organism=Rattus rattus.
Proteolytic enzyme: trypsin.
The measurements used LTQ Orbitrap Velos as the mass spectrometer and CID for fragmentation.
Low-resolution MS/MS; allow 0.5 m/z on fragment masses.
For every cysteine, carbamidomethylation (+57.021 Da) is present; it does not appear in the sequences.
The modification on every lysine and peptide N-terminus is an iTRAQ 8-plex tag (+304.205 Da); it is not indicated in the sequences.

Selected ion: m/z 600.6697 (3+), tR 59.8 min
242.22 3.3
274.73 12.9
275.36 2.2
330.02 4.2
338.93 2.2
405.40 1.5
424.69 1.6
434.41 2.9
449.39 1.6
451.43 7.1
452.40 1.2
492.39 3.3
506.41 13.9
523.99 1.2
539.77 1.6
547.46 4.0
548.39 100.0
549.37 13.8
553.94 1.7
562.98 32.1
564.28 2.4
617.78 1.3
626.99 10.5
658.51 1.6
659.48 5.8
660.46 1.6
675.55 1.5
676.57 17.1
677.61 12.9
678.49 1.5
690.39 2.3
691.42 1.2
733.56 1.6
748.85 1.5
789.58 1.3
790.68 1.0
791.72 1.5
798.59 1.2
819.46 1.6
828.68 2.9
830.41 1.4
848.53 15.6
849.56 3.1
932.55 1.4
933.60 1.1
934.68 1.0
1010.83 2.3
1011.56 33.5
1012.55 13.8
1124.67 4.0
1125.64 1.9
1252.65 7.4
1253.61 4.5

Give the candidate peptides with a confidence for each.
{"EELGDYLQPK": "99%"}

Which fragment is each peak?
y2++	274.73
y1	451.43
y1 isotope	452.40
b6++	506.41
y2	548.39
y2 isotope	549.37
y7++ or b7++	562.98
b8++	626.99
y3 or b3	676.57
b5	848.53
b5 isotope	849.56
b6	1011.56
b6 isotope	1012.55
b8	1252.65
b8 isotope	1253.61

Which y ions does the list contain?
y1 and y2.

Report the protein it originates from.
Large ribosomal subunit protein mL46 (Mrpl46, Q5RK00, Rattus norvegicus), residues 256 to 265 (shared; other genes: 1).